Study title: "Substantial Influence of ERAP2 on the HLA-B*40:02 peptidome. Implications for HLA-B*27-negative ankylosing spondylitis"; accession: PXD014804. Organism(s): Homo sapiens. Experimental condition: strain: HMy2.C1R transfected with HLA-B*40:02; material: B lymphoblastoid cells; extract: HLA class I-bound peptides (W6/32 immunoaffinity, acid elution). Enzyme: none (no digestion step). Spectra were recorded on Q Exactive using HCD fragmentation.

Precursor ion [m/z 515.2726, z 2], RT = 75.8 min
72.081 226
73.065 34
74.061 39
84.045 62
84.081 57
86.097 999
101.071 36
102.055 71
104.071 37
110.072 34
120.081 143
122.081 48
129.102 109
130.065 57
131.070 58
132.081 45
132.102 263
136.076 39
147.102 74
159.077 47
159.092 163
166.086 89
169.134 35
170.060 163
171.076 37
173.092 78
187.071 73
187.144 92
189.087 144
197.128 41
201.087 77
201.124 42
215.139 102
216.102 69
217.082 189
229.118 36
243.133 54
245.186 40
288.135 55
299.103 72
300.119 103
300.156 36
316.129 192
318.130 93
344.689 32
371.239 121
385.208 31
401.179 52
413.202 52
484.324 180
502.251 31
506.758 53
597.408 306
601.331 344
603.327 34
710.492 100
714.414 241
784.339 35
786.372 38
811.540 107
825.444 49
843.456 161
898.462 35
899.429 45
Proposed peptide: WEIPRESL
Confidence: more likely than not, 75%
Not ruled out: WEIPRESI, less likely, 25%
I/L variants: identical fragment masses.
Peak annotations, taking the likeliest candidate:
mz,ion
84.045,Imm-E-H2O
86.097,Imm-L/I
102.055,Imm-E
132.102,y1
159.092,Imm-W
201.124,y2-H2O
288.135,a2
316.129,b2
506.758,precursor-NH3^2+
601.331,y5
714.414,y6
825.444,y7-H2O
843.456,y7